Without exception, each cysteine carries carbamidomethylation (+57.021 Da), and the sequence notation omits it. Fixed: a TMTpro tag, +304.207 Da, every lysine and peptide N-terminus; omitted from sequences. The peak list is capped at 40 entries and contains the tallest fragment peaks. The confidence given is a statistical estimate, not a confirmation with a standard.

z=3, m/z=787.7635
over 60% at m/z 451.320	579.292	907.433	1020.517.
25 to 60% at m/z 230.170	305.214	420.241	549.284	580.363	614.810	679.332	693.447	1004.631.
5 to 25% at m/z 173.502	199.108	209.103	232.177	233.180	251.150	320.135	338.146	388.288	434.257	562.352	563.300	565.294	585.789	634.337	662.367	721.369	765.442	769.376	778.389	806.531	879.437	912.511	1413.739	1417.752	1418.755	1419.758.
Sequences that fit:
#1 EEASGELHAEPTIIEK (99%)
Molecular formula: C91[13C]14H171N21[15N]4O35
Calculated monoisotopic mass: 2360.2721 Da
Intensity explained: 72%
Bonds covered: 14 of 15
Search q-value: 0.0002
Stretches of unproven order: P11-T12
Explained peaks:
ion	m/z
internal PT	199.108
internal HA	209.103
internal LH	251.150
intact tag	305.214
internal HAE-H2O	320.135
internal HAE	338.146
b1	434.257
y1	451.320
y2-H2O	562.352
b2	563.300
b8 2+	579.292
y2	580.363
b9 2+	614.810
b3	634.337
b10 2+	679.332
y3	693.447
b4	721.369
b12-H2O 2+	769.376
b5	778.389
y4	806.531
a6	879.437
b6	907.433
y6	1004.631
b7	1020.517

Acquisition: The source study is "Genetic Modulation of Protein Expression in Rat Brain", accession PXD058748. The sample analysed here came from Rattus norvegicus. Conditions of this sample: material: whole brain. Digest: trypsin. MS instrument: Orbitrap Fusion | fragmentation: HCD.